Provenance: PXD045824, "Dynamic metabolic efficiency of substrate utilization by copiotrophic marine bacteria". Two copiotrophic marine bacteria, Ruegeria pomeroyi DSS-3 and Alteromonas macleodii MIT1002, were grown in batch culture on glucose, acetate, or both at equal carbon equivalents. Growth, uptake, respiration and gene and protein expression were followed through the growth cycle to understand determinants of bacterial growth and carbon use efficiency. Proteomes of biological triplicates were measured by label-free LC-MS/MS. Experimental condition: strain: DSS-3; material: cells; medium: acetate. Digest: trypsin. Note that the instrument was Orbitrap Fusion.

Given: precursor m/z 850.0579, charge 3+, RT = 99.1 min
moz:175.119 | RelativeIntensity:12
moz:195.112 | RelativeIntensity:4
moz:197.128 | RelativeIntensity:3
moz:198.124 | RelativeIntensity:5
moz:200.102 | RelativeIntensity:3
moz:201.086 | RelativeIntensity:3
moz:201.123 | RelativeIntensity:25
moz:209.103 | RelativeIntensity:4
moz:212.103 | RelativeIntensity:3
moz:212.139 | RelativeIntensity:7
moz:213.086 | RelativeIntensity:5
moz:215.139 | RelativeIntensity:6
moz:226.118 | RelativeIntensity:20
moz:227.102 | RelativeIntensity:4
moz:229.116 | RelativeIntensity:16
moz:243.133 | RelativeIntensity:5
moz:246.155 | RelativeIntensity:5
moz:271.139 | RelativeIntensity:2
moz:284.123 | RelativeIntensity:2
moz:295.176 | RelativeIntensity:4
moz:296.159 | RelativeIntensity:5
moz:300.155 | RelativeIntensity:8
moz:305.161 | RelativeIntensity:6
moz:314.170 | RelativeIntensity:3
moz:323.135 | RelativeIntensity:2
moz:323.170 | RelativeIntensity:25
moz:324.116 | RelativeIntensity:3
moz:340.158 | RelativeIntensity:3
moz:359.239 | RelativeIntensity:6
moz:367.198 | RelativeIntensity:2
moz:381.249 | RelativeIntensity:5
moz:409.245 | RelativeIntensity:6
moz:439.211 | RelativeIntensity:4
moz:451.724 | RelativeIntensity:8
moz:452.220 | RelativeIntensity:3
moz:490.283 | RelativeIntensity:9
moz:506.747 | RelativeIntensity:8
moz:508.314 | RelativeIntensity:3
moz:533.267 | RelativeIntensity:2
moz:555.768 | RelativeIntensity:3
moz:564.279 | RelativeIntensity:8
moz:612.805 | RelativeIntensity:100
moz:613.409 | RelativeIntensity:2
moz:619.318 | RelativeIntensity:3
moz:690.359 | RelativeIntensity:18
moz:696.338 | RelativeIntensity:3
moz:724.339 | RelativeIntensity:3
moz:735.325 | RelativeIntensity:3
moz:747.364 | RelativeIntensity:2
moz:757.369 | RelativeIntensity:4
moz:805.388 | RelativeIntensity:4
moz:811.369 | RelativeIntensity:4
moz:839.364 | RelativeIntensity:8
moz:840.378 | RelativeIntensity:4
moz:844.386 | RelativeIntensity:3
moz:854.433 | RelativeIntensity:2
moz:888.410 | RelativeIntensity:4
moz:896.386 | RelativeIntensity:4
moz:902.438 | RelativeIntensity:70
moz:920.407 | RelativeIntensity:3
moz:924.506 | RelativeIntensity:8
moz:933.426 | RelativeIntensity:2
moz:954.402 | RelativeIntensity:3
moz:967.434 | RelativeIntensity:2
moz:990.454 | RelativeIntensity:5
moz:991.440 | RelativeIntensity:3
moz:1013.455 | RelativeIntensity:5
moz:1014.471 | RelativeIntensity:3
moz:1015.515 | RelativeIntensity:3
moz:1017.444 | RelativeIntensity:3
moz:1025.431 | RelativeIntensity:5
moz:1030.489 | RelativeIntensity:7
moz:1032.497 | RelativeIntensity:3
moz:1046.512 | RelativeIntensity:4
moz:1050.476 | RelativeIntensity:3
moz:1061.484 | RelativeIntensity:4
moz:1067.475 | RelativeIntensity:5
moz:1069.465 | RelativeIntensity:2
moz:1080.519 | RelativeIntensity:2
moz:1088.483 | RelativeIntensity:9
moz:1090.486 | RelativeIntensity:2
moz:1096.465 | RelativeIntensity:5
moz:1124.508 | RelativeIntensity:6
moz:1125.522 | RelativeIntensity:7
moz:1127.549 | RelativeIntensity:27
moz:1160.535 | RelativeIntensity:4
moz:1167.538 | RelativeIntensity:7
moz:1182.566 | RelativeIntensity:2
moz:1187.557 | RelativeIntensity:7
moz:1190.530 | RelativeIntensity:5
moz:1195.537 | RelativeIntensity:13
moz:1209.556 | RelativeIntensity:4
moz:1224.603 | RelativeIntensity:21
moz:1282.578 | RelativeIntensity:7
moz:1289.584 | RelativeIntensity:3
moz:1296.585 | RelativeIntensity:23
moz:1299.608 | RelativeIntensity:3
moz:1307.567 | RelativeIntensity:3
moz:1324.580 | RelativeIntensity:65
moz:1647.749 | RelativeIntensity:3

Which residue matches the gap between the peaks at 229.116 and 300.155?
Peak-to-peak difference 71.039; matches alanine (A), residue mass 71.037.

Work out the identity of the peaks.
y_1 +R 175.119, y_2 +A 246.155, y_3 +L 359.239, y_4 +M 490.283, y_5 +E 619.318, y_6 +A 690.359, y_7 +D 805.388, y_8 +P 902.438, y_8^2 451.724, y_9 +Q 1030.489, y_10 +P 1127.549, y_10^2 564.279, y_11 +P 1224.603, y_11^2 612.805, y_21^2 1160.535, b_2 +DL 229.116, b_3 +A 300.155, b_8 920.407, b_9 +F 1067.475, b_10 +G 1124.508, b_11 +A 1195.537, b_12 +E 1324.580, y_9-18^2 506.747, y_10-17^2 555.768, b_12-17 1307.567, a_2 201.123, a_11 1167.538, a_12 1296.585, parent-17^3 844.386, int. PP 195.112, int. PQ-28 198.124, int. AE 201.086, int. PD 213.086, int. PQ 226.118, int. EP 227.102, int. PDA 284.123, int. PPQ 323.170

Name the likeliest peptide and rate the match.
  DLAADDRYFGAEPPQPDAEMLAR: probable

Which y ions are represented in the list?
y1, y2, y3, y4, y5, y6, y7, y8, y9, y10, y11 and y21.

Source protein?
Lipoprotein, putative (SPO1320, Q5LTU2, Ruegeria pomeroyi), residues 38 to 60.

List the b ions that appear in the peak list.
b2, b3, b8, b9, b10, b11 and b12.